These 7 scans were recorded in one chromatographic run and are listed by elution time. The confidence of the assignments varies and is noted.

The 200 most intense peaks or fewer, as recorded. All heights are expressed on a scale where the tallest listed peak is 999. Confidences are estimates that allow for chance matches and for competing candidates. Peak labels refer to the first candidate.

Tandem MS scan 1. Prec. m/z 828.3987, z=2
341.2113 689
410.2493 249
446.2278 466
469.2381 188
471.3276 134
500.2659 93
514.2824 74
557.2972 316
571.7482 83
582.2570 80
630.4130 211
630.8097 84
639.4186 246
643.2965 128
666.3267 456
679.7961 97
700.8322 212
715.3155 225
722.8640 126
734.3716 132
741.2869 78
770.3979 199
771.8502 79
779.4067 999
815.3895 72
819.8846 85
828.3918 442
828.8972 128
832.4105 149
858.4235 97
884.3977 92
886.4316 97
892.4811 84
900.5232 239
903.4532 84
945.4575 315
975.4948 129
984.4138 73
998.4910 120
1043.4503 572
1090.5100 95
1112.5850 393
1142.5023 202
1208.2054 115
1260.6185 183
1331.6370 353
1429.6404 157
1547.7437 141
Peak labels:
m/z 446.2278: y4+
m/z 741.2869: y6+
m/z 1043.4503: y9+
m/z 1142.5023: y10+
m/z 571.7482: y10++
m/z 679.7961: y12++
m/z 1429.6404: y13+
m/z 715.3155: y13++
m/z 771.8502: y14++
m/z 514.2824: b5+
m/z 643.2965: y6-H3PO4+
m/z 858.4235: y8-H3PO4+
m/z 945.4575: y9-H3PO4+
m/z 1260.6185: y12-H3PO4+
m/z 630.8097: y12-H3PO4++
m/z 1331.6370: y13-H3PO4+
m/z 666.3267: y13-H3PO4++
m/z 722.8640: y14-H3PO4++
m/z 1112.5850: b11-H3PO4+
m/z 779.4067: parent-H3PO4++
m/z 819.8846: parent-NH3++
Call: ILATDVSSKNT(+79.97)PDSK
Confidence: 98%
Modified residues: phosphorylation on T11 | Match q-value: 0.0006 | Order not fixed by the main ion series: T4-D5, S7-K9, N10-T11, P12-K15

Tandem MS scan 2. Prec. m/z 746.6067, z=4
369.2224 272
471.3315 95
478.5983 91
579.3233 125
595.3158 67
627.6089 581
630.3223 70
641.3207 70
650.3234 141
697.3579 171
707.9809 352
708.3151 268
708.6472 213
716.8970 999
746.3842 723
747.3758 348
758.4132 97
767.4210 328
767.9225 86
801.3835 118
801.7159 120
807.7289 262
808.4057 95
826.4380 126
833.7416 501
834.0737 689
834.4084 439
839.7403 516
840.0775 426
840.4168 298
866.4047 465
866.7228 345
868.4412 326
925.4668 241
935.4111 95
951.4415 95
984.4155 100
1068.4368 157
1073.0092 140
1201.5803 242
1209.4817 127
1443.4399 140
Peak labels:
m/z 716.8970: y12++
m/z 767.4210: y13++
m/z 868.4412: y15++
m/z 925.4668: y16++
m/z 1073.0092: y18++
m/z 866.4047: y22+++
m/z 758.4132: y13-H2O++
m/z 1201.5803: y21-H3PO4++
m/z 579.3233: internal-PDRLP
m/z 767.9225: y13++ isotope
Call: VSVTPPEES(+79.97)QNSDTPPRPDRLPLDEK
Confidence: 60%
Competing matches: VSVT(+79.97)PPEESQNSDTPPRPDRLPLDEK 20%; VS(+79.97)VTPPEESQNSDTPPRPDRLPLDEK 5%

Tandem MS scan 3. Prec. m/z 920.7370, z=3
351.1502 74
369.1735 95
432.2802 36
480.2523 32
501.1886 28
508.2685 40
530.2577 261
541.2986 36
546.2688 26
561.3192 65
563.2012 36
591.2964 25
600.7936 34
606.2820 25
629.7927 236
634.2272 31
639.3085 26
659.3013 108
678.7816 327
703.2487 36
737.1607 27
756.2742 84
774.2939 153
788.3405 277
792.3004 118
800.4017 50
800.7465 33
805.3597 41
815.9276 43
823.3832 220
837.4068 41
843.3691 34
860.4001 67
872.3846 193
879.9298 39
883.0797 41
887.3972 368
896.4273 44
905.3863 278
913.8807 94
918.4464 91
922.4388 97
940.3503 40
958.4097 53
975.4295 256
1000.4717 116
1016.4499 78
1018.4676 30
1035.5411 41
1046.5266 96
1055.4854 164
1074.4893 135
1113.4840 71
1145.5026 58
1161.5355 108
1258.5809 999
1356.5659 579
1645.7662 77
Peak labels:
m/z 432.2802: y4+
m/z 561.3192: y5+
m/z 1356.5659: y12+
m/z 678.7816: y12++
m/z 563.2012: b6+
m/z 634.2272: b7+
m/z 792.3004: b9+
m/z 905.3863: b10+
m/z 1018.4676: b11+
m/z 860.4001: y8-H3PO4+
m/z 940.3503: y8-H2O+
m/z 975.4295: y9-H3PO4+
m/z 1074.4893: y10-H3PO4+
m/z 1161.5355: y11-H3PO4+
m/z 1258.5809: y12-H3PO4+
m/z 629.7927: y12-H3PO4++
m/z 1055.4854: y20-NH3++
m/z 703.2487: b8-H2O+
m/z 774.2939: b9-H2O+
m/z 1000.4717: b11-H2O+
Call: DSGSDTASAIIPSTTPSVDS(+79.97)DDESVVK
Confidence: 90%
Modified residues: phosphorylation on S20 | Order not fixed by the main ion series: D1-T6, S8-A9, P12-T15, P16-D22, S24-K27

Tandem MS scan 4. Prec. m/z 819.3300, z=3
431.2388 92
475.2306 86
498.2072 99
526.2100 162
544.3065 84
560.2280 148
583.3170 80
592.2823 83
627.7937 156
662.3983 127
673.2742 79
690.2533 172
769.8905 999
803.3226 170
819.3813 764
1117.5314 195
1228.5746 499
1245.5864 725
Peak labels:
m/z 690.2533: y5+
m/z 803.3226: y6+
m/z 560.2280: b4+
m/z 592.2823: y5-H3PO4+
Call: WC(+57.02)NVQSTQDEFEELTM(+15.99)S(+79.97)QK
Confidence: 40%
Competing matches: WC(+57.02)NVQSTQDEFEELT(+79.97)M(+15.99)SQK 15%

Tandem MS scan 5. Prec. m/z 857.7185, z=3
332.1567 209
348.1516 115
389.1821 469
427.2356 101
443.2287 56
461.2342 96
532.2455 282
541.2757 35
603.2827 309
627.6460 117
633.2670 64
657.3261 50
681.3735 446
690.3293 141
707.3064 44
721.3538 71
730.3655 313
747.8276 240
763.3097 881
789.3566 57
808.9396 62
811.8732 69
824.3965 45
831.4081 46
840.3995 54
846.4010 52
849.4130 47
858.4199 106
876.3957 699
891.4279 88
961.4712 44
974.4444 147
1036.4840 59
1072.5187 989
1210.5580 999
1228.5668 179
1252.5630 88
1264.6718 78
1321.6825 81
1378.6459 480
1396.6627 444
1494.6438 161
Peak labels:
m/z 532.2455: y5+
m/z 603.2827: y6+
m/z 763.3097: y7+
m/z 876.3957: y8+
m/z 1072.5187: y10+
m/z 1494.6438: y14+
m/z 747.8276: y14++
m/z 348.1516: b3+
m/z 461.2342: b4+
m/z 721.3538: b6+
m/z 849.4130: b7+
m/z 1396.6627: y14-H3PO4+
m/z 443.2287: b4-H2O+
m/z 831.4081: b7-H2O+
m/z 1228.5668: b11-NH3+
m/z 389.1821: internal-PYQ
m/z 541.2757: internal-PVIC(+57.02)A
Call: VM(+15.99)TIPYQPMPASS(+79.97)PVIC(+57.02)AGGQDR
Confidence: 80%
Competing matches: VM(+15.99)TIPYQPMPAS(+79.97)SPVIC(+57.02)AGGQDR 10%

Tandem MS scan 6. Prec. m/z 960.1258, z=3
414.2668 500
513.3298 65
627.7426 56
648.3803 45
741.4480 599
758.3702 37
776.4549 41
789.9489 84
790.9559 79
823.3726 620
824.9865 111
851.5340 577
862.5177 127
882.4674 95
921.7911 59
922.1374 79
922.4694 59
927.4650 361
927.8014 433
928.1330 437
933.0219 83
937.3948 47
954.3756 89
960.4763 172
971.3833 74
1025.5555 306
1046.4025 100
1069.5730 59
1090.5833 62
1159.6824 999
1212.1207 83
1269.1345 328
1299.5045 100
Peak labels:
m/z 862.5177: y8+
m/z 1159.6824: y11+
m/z 741.4480: y14++
m/z 1046.4025: b8+
m/z 776.4549: y15-NH3++
m/z 824.9865: y16-NH3++
m/z 1025.5555: y19-H3PO4++
m/z 1269.1345: y23-H3PO4++
m/z 1299.5045: b11-H3PO4+
m/z 927.4650: parent-H3PO4+++
m/z 927.8014: parent-H3PO4+++ isotope
m/z 928.1330: parent-H3PO4+++ 2nd isotope
Call: DKDDQEWES(+79.97)PSPPKPTVFISGVIAR
Confidence: 45%
Competing matches: DKDDQEWESPS(+79.97)PPKPTVFISGVIAR 45%

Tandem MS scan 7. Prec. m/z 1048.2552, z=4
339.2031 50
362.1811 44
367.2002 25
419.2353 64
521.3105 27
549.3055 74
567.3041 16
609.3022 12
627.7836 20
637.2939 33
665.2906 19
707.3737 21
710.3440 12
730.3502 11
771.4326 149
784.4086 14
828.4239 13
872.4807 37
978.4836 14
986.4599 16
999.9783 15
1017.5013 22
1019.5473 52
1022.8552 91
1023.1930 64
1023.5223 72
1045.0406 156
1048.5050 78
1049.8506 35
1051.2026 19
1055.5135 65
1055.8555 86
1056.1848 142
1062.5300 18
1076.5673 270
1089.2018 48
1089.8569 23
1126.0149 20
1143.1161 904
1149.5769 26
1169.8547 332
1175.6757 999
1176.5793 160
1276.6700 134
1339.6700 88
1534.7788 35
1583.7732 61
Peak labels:
m/z 771.4326: y7+
m/z 872.4807: y8+
m/z 1019.5473: y9+
m/z 1076.5673: y10+
m/z 707.3737: y13++
m/z 1045.0406: y20++
m/z 665.2906: b6+
m/z 637.2939: a6+
Call: TVSS(+79.97)PIPY(+79.97)TPSPSSSRPISPGLSYASHTVGFTPPTSLTR
Confidence: 15%
Competing matches: T(+79.97)VSSPIPYTPS(+79.97)PSSSRPISPGLSYASHTVGFTPPTSLTR 10%; T(+79.97)VSSPIPYTPSPSSSRPIS(+79.97)PGLSYASHTVGFTPPTSLTR 10%; T(+79.97)VSSPIPYT(+79.97)PSPSSSRPISPGLSYASHTVGFTPPTSLTR 5%

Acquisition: The biological source of the sample is Homo sapiens. This study builds and validates an enrichment method, Response Marker Enrichment Analysis, for inferring the effects of drugs on cancer cells from proteomics data. In this phosphoproteomics set, three acute myeloid leukaemia cell lines (P31/FUJ, MV4-11, HL-60) were treated with cytarabine for 2, 6 or 24 hours or left as controls, in triplicate, to build compound activity marker signatures. Sample conditions: strain: P31/FUJ; material: acute myeloid leukaemia cell line cells; health: acute myeloid leukaemia; treatment: cytarabine; dose: 2 µM; time: 6 h; extract: phosphopeptide enrichment (TiO2). The protease used was trypsin. Mass spectrometer: Q Exactive.